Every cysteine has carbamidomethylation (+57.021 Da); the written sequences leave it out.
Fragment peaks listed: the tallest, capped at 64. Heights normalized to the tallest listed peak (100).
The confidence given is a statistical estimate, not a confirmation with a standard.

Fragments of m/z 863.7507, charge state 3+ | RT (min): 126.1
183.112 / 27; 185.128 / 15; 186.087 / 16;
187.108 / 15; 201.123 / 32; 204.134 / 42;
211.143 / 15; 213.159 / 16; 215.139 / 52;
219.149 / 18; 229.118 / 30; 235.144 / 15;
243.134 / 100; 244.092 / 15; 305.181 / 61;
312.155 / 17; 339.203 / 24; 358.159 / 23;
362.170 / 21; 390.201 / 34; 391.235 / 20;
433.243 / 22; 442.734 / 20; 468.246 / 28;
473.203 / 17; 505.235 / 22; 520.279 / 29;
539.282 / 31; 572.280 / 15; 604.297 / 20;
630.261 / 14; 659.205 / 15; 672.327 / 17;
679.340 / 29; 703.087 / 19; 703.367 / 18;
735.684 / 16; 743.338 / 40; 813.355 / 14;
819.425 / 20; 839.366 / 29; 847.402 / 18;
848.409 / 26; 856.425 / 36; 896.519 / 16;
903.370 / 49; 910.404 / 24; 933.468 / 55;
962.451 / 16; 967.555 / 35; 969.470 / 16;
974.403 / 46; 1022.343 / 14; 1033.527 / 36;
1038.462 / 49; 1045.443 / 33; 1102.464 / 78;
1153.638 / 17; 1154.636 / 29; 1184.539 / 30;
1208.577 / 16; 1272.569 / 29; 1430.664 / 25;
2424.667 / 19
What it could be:
#1 LEFVDVATGSLGQGLGAACGM[+15.9949]AYTGK (99%)
Modified residues: oxidation on M21
Molecular formula: C111H177N29O38S2
Monoisotopic mass: 2588.2251 Da
Precursor mass error: +2.0 ppm
Intensity explained: 48%
From protein: Transketolase (tktb, A0A8C4HB22)
Taxon: Dicentrarchus labrax
Observed mass: 2588.230 Da
Order taken from the database: L1-E2, V4-D5, A7-Q13, G14-L15, G20-M21, G25-K26
Matched peaks: y(2)-NH3 (187.108) | y(2) (204.134) | a(2) (215.139) | b(2) (243.134) | y(3) (305.181) | int(FVD) (362.170) | b(3) (390.201) | y(4) (468.246) | y(5) (539.282) | b(5) (604.297) | y(7)-CH4SO (679.340) | b(6) (703.367) | y(7) (743.338) | y(8)-CH4SO (839.366) | y(8) (903.370) | y(9)-CH4SO (910.404) | y(9) (974.403) | y(11)-CH4SO (1038.462) | y(10) (1045.443) | y(11) (1102.464) | y(13)-CH4SO (1208.577) | y(13) (1272.569)

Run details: The analysed material came from Dicentrarchus labrax. Sample conditions: material: liver; time: 85 days of feeding. Cleavage enzyme: trypsin. Data acquired on Q Exactive.